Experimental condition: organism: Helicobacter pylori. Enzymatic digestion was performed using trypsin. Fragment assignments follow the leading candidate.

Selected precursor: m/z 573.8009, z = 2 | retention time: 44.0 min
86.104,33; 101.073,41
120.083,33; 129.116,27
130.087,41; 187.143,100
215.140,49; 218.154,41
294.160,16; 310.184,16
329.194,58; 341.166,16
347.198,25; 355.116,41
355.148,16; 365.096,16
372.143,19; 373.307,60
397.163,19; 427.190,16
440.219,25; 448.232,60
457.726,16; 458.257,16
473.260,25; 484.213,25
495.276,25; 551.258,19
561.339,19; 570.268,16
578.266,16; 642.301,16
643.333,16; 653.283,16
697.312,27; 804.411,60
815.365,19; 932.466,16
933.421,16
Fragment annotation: 218.154 y2, 347.198 y3, 448.232 y4, 804.411 y7, 932.466 y8, 215.140 b2, 130.087 y1-17, 457.726 y8-18^2, 187.143 a2, 101.073 Imm-Q
Best candidate: TLQENITEAK [almost certain, 99%]
Formula: C48H83N13O19
Backbone bonds with an ion: 5 of 9
Neutral mass: 1145.587 Da
Order taken from the database: T1-L2, E4-I6, A9-K10